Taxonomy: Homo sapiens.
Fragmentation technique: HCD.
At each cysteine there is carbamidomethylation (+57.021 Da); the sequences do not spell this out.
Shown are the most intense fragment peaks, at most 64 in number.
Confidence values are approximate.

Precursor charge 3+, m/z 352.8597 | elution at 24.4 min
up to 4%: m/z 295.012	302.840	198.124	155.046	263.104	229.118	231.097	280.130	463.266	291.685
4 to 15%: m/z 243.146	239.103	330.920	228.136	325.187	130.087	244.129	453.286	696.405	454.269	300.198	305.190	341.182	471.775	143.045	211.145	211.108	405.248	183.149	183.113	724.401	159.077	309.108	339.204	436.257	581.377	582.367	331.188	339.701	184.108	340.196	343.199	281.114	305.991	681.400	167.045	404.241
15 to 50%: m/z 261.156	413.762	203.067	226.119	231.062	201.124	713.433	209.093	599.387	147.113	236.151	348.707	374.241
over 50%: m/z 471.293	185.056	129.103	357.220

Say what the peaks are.
129.103 y1-H2O+
130.087 y1-NH3+
147.113 y1+
183.149 PI-CO internal
201.124 DL-CO internal
203.067 a2+
211.145 PI internal
228.136 LN internal
229.118 DL internal
231.062 b2+
236.151 y4++
243.146 y2-H2O+
244.129 y2-NH3+
261.156 y2+
291.685 y5-NH3++
300.198 y5++
325.187 PIN internal
340.196 NKP internal
348.707 y6-NH3++
357.220 y6++
374.241 y3+
405.248 y7-NH3++
413.762 y7++
453.286 y4-H2O+
454.269 y4-NH3+
471.293 y4+
582.367 y5-NH3+
599.387 y5+
696.405 y6-NH3+
713.433 y6+

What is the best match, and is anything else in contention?
DDLNKPINK
Est. probability: 99%

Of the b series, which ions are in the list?
b2.

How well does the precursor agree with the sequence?
Expected m/z 352.8610; deviation -3.6 ppm.

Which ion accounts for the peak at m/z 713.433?
The peak at m/z 713.433 belongs to y6+, i.e. the last 6 residues (NKPINK), charge 1+.